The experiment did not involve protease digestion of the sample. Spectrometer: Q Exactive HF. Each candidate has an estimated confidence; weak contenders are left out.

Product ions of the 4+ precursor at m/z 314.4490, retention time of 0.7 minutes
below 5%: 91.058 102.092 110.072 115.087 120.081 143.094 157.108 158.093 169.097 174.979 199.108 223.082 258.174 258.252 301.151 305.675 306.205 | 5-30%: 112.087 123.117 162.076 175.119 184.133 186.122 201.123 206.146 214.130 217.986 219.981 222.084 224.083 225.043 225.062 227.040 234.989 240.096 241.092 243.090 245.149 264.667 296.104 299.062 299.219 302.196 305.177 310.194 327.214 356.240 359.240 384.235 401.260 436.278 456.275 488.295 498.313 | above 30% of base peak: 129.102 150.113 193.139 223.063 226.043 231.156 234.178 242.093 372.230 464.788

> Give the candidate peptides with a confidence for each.
RGIGKDIRALR - almost certain, 99%

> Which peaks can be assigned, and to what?
175.119 is y1, 359.240 is y3, 258.174 is y4^2+, 372.230 is y6^2+, 436.278 is y7^2+, 464.788 is y8^2+, 310.194 is y8^3+, 214.130 is b2, 327.214 is b3, 384.235 is b4, 157.108 is y1-H2O, 158.093 is y1-NH3, 498.313 is y4-NH3, 306.205 is y5-NH3^2+, 456.275 is y8-NH3^2+, 305.177 is b6-H2O^2+, 299.219 is a3, 356.240 is a4, 301.151 is internal-GKD, 112.087 is immonium R-NH3